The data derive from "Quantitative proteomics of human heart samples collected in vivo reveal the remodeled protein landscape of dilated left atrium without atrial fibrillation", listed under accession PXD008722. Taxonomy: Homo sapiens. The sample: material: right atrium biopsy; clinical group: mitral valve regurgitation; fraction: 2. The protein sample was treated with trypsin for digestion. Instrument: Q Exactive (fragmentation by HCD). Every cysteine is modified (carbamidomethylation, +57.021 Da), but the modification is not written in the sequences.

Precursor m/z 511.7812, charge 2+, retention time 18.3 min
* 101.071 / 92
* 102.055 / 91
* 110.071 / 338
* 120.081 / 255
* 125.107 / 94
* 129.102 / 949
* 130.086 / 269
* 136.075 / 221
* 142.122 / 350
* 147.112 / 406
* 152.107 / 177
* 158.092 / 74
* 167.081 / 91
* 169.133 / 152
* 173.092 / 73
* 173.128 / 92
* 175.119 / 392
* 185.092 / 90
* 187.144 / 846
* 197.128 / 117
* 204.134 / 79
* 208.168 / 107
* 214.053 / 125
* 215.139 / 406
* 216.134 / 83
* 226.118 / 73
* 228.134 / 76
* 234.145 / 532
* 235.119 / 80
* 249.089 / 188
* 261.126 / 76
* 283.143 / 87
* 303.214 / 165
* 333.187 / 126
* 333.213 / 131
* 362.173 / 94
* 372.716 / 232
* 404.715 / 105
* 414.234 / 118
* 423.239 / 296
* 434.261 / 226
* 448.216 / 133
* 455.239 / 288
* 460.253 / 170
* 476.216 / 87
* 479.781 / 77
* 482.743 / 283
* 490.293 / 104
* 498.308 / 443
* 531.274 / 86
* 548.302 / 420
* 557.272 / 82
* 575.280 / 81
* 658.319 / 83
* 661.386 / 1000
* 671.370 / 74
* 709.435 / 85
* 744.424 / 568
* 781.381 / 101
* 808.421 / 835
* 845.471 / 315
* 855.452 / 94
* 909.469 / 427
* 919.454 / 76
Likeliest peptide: LTM[+15.9949]LNTVSK
Confidence: 99%
Mass error: +0.1 ppm
Cleavages seen: 8 of 8
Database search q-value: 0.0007
Protein match: Endophilin-A2 (SH3GL1, Q99961)
Location: 68-76
Protein's organism: Homo sapiens
Order taken from the database: none
Marked peaks:
129.102 y1-H2O
130.086 y1-NH3
147.112 y1
187.144 a2
197.128 b2-H2O
215.139 b2
216.134 y2-H2O
228.134 int(LN)
234.145 y2
249.089 int(TM[+15.9949])
261.126 int(M[+15.9949]L)
333.213 y3
362.173 b3
372.716 y7-CH4SO(2+)
404.715 y7(2+)
423.239 y8-CH4SO(2+)
434.261 y4
455.239 y8(2+)
476.216 int(TM[+15.9949]LN)
479.781 precursor-CH4SO(2+)
531.274 y5-NH3
548.302 y5
661.386 y6
744.424 y7-CH4SO
808.421 y7
845.471 y8-CH4SO
909.469 y8